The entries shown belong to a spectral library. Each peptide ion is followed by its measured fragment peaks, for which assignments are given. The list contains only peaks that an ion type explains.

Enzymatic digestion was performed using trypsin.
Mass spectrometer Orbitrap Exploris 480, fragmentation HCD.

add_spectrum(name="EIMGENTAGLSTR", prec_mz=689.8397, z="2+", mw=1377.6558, data=[
    (104.053, 355, "M immonium"),
    (175.120, 89, "y1"),
    (187.072, 89, "internal GE"),
    (189.070, 77, "internal MG"),
    (215.140, 915, "a2"),
    (225.124, 101, "b2-H2O"),
    (243.135, 467, "b2"),
    (276.169, 55, "y2"),
    (318.113, 144, "internal MGE"),
    (356.165, 144, "b3-H2O"),
    (363.200, 219, "y3"),
    (413.188, 89, "b4-H2O"),
    (432.154, 56, "internal MGEN"),
    (476.288, 81, "y4"),
    (494.247, 50, "y10-H2O++"),
    (494.742, 50, "y10-NH3++"),
    (533.306, 421, "y5"),
    (559.770, 76, "y11-H2O++"),
    (560.262, 122, "y11-NH3++"),
    (604.345, 392, "y6"),
    (705.393, 322, "y7"),
    (757.316, 47, "b7-H2O"),
    (801.429, 53, "y8-H2O"),
    (802.413, 97, "y8-NH3"),
    (819.436, 619, "y8"),
    (931.450, 46, "y9-NH3"),
    (948.481, 203, "y9"),
    (987.495, 78, "y10-H2O"),
    (988.476, 129, "y10-NH3"),
    (1005.501, 1000, "y10"),
    (1119.521, 54, "y11-NH3"),
    (1136.541, 758, "y11")
])
Reliability: 99%

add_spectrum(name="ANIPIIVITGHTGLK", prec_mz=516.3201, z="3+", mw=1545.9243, data=[
    (110.072, 89, "H immonium"),
    (129.103, 109, "y1-H2O"),
    (147.113, 49, "y1"),
    (158.093, 58, "a2"),
    (169.061, 222, "b2-NH3"),
    (183.150, 463, "internal IP-CO"),
    (185.167, 86, "internal IV-CO"),
    (186.088, 1000, "b2"),
    (211.146, 516, "internal IP"),
    (213.160, 57, "internal IV"),
    (227.178, 52, "internal II"),
    (271.179, 86, "a3"),
    (299.174, 66, "b3"),
    (324.230, 269, "internal IPI"),
    (416.929, 68, "y12+++"),
    (423.301, 104, "internal PIIV"),
    (463.277, 59, "y9++"),
    (519.823, 95, "y10++"),
    (612.351, 133, "y6"),
    (624.889, 258, "y12++"),
    (713.400, 402, "y7"),
    (826.486, 463, "y8"),
    (925.553, 430, "y9"),
    (1038.631, 401, "y10"),
    (1151.736, 92, "y11")
])
Reliability: 99%